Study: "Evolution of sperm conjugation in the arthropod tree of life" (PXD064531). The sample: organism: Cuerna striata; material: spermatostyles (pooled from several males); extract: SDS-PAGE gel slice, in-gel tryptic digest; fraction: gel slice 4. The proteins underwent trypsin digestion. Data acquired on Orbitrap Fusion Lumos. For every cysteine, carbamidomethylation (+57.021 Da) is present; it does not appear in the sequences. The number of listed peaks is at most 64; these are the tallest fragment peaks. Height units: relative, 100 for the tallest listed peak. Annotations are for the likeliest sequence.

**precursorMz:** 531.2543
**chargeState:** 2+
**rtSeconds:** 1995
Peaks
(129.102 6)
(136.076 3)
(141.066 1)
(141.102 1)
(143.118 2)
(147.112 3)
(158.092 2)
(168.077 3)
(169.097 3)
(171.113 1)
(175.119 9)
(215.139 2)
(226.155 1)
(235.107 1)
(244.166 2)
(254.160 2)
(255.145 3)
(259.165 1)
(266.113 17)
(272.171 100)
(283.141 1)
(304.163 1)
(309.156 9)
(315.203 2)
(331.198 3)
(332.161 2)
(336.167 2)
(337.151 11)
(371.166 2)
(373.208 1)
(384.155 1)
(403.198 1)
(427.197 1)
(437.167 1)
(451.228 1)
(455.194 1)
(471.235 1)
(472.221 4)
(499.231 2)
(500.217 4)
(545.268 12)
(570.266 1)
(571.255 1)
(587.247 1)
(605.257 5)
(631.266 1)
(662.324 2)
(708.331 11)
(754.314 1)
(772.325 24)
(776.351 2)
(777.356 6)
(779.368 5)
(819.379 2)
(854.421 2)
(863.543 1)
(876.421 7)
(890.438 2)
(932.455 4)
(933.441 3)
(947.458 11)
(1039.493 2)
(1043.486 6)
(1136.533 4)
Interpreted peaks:
175.12,y1
272.17,y2
545.27,y5
708.33,y6
779.37,y7
876.42,y8
933.44,y9
283.14,b3
254.16,y2-H2O
168.08,b2-H2O
266.11,b3-NH3
336.17,b4-H2O
337.15,b4-NH3
499.23,b5-H2O
500.22,b5-NH3
570.27,b6-H2O
571.26,b6-NH3
772.33,b8-H2O
158.09,a2
255.15,a3
141.10,internal PA-CO
169.10,internal PA
235.11,internal AY
332.16,internal PAY
403.20,internal PAYA
437.17,internal YASD
605.26,internal PAYASD
136.08,immonium Y
Top candidate: QGPAYASDPR, probability 99%
Modifications: none | Chemical formula: C45H68N14O16 | Error: +0.3 ppm | Cleavages seen: 7 of 9 | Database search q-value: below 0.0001 | Observed mass: 1060.494 Da | Residues whose order the peaks leave open: A6-D8